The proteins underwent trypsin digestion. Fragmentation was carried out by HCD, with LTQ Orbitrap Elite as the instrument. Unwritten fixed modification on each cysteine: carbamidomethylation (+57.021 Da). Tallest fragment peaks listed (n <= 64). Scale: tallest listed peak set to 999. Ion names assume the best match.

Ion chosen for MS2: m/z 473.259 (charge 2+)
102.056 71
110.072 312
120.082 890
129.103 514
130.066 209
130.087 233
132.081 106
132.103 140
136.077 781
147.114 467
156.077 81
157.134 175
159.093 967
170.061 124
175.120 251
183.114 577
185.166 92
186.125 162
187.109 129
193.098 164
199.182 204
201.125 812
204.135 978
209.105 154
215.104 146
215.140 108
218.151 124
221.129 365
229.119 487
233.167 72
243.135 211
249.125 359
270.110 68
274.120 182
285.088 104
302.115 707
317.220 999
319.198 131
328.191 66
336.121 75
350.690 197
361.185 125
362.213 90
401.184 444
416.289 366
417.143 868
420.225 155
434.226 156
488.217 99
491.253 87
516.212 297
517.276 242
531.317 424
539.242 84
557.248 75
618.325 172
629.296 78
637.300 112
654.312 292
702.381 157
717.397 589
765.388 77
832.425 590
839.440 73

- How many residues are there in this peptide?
  The peptide is 8 residues long.

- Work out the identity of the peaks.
  147.114 y1 +K
204.135 y2 +G
317.220 y3 +L
416.289 y4 +V
531.317 y5 +D
717.397 y6 +W
832.425 y7 +D
229.119 b2 +LD
629.296 b5 +WDV
129.103 y1-H2O
130.087 y1-NH3
186.125 y2-H2O
187.109 y2-NH3
350.690 y6-NH3 2+
201.125 a2
328.191 internal-DVL
401.184 internal-WDV
417.143 internal-DWD
516.212 internal-DWDV
159.093 Imm-W

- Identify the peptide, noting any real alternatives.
  LDWDVLGK
Est. probability: 0.99
Other possibilities: none in contention

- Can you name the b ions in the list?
  b2 and b5.

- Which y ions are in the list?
  y1, y2, y3, y4, y5, y6 and y7.

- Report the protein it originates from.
  NADH dehydrogenase [ubiquinone] iron-sulfur protein 4, mitochondrial (CAALFM_C101010WA, A0A1D8PCD3), residues 75 to 82.